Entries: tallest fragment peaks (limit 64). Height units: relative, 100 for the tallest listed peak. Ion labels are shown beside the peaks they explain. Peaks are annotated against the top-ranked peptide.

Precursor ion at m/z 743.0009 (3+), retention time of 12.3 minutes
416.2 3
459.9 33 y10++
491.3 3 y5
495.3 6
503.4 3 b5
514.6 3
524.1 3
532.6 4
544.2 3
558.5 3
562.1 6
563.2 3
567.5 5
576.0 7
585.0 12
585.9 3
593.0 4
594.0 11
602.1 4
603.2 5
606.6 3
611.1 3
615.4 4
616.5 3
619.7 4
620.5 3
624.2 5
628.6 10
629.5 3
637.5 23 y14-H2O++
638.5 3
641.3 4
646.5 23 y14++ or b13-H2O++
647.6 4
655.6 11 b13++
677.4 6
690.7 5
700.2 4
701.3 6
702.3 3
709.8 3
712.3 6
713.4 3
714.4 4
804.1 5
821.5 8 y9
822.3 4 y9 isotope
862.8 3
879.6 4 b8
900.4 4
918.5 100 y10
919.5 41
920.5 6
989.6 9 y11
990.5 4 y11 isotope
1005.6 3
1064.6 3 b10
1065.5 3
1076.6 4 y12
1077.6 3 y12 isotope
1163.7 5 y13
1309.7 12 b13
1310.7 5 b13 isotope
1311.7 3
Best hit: AKDTSC(pam)TTGQSSAPSGDATGDAK
How sure: moderate
Observed mass: 2225.981 Da

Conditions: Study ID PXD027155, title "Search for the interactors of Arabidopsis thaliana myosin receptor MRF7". Species sampled: Arabidopsis thaliana. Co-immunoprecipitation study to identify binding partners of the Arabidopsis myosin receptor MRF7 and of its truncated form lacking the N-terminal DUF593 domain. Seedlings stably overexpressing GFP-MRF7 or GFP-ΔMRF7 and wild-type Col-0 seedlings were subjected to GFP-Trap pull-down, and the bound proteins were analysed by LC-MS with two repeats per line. The sample: strain: Col-0; material: whole seedlings; genotype: overexpression of GFP-ΔMRF7 (lacking DUF593); treatment: GFP-Trap pull-down; time: 2 weeks; medium: half-strength MS agar; extract: GFP-Trap co-immunoprecipitate, in-gel trypsin digest. The protease here was trypsin. The mass spectrometer used was LTQ Orbitrap Velos, with CID as the fragmentation method. Expect fragment mass errors of up to 0.5 m/z.